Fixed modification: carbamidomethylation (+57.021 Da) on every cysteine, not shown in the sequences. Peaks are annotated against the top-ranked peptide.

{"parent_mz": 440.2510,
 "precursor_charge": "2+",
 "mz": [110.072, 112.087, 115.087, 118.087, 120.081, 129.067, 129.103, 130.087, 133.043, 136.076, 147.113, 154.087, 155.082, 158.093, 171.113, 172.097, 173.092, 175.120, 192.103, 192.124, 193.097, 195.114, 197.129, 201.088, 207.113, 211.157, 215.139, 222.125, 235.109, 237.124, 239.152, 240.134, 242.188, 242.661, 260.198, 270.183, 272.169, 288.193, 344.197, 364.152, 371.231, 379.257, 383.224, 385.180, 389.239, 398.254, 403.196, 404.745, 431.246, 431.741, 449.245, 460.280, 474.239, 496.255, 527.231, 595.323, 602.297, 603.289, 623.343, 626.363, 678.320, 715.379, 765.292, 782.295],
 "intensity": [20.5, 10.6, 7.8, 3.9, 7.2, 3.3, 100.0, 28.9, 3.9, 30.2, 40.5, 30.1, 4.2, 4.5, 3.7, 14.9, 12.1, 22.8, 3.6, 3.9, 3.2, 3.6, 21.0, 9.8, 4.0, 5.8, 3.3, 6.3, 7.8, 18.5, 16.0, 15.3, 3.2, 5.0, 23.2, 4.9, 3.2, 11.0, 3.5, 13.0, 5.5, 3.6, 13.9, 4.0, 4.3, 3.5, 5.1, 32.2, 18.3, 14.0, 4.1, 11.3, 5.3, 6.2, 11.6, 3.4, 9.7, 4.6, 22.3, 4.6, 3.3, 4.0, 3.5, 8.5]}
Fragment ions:
* 147.113 = y1
* 260.198 = y2
* 389.239 = y3
* 460.280 = y4
* 623.343 = y5
* 129.103 = y1-H2O
* 130.087 = y1-NH3
* 242.188 = y2-H2O
* 371.231 = y3-H2O
* 239.152 = b2-H2O
* 240.134 = b2-NH3
* 403.196 = b3-NH3
* 474.239 = b4-NH3
* 602.297 = b5-H2O
* 715.379 = b6-H2O
* 431.246 = p-H2O++
* 431.741 = p-NH3++
* 364.152 = int. YAE
* 136.076 = imm Y
Peptide matches:
#1 QKYAELK - 99%
Modified residues: none
Elemental formula: C40H66N10O12
Precursor mass error: +1.5 ppm
Cleavages seen: 5 of 6
Protein match: Laminin subunit beta-3 (LAMB3, Q13751)
Location: 1083-1089
Taxon: Homo sapiens

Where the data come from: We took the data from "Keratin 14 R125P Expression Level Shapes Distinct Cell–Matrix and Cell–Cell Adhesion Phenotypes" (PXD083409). Sample from Homo sapiens. The sample: material: integrin adhesion complexes from keratinocytes; time: 72 h culture; extract: DTBP-crosslinked integrin adhesion complex isolation, in-gel trypsin digestion. Peptides were generated by digestion with trypsin. Mass spectrometer used: Q Exactive HF.